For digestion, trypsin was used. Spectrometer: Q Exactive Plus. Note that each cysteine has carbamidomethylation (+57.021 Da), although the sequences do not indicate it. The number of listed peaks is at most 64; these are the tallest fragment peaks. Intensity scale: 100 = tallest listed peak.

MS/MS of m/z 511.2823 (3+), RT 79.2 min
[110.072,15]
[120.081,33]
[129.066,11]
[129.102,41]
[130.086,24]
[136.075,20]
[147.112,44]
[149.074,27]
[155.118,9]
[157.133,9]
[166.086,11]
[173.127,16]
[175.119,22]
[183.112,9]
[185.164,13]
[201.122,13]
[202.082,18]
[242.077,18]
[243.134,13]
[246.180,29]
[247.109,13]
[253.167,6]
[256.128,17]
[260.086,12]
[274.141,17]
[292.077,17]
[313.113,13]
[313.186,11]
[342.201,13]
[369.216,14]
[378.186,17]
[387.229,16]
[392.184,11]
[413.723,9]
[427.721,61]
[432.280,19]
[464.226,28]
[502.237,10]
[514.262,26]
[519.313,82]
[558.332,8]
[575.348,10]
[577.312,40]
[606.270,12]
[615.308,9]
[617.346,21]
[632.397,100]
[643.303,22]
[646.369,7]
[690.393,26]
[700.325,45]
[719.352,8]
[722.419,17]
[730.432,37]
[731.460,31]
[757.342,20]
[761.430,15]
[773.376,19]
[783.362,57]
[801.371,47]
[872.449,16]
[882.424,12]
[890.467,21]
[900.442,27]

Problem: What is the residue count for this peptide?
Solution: A total of 14 residues.

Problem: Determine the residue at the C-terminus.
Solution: Residue: lysine (K).

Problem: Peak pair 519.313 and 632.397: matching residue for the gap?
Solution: They sit 113.084 apart, and that matches leucine or isoleucine (L/I) (residue mass 113.084).

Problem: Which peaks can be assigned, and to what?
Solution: 147.112 y1 +K, 246.180 y2 +V, 173.127 y3++ +V, 432.280 y4 +S, 519.313 y5 +S, 632.397 y6 +L, 731.460 y7 +V, 514.262 b4, 643.303 b5 +E, 700.325 b6 +G, 801.371 b7 +T, 900.442 b8 +V, 129.102 y1-H2O, 130.086 y1-NH3, 253.167 b2-NH3, 783.362 b7-H2O, 392.184 b7-H2O++, 882.424 b8-H2O, 615.308 a5, 773.376 a7, 872.449 a8, 183.112 int(TV-H2O), 201.122 int(TV), 256.128 int(SSV-H2O), 274.141 int(SSV)

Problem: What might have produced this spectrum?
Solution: IREDEGTVLSSVVK - secure

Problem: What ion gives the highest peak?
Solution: The peak at m/z 632.397 is the ion y6, which here means the last 6 residues (LSSVVK), charge 1+.

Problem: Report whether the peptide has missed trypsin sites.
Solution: Missed cleavages: 1; C-terminal to R2.

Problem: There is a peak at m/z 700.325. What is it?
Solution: Peak m/z 700.325 -> b6: the first 6 residues (IREDEG), charge 1+.